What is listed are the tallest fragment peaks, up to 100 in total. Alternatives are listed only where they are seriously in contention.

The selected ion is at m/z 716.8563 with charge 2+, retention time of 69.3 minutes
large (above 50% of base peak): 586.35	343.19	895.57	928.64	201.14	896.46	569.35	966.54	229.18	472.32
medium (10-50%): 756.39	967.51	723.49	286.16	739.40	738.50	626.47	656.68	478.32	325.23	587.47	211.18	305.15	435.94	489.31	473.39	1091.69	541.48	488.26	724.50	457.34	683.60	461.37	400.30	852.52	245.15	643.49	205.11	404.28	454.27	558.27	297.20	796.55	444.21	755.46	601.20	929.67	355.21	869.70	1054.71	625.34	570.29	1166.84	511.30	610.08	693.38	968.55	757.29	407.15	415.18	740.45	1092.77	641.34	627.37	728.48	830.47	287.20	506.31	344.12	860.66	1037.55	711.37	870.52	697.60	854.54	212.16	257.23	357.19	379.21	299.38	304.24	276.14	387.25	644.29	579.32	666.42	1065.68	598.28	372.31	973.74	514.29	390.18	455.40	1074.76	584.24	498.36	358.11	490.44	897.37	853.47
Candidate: DLGADNGLIGQFGVG
Match confidence: 99%
Formula: C62H97N17O22; Monoisotopic mass: 1431.6994 Da; Error: -0.9 ppm; Share of listed intensity explained: 28%; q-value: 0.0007; Peptide ends: one end was not made by the enzyme; Residues whose order the peaks leave open: D1-L2, G7-L8, I9-Q11, F12-G15
Interpreted peaks: 201.14 a2, 211.18 b2-H2O, 229.18 b2, 286.16 b3, 357.19 b4, 379.21 y4, 444.21 a5, 454.27 b5-H2O, 472.32 b5, 489.31 y5-H2O, 558.27 a6, 569.35 b6-NH3, 570.29 b6-NH3+i, 586.35 b6, 587.47 b6+i, 625.34 b7-H2O, 739.40 b8-NH3, 740.45 b8-NH3+i, 756.39 b8, 757.29 b8+i, 830.47 y9-NH3, 1037.55 b11-NH3

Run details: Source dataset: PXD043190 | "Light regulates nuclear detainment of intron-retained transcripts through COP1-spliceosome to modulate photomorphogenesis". In terms of species, the sample is from Arabidopsis thaliana. Recorded for this sample: genotype: DCS4 overexpression (Flag tag); treatment: immunoprecipitation bait DCS4 (Flag tag). Enzymatic digestion was performed using trypsin. Spectra from Orbitrap Fusion, fragmentation method HCD. Low-resolution MS/MS; allow 0.5 m/z on fragment masses.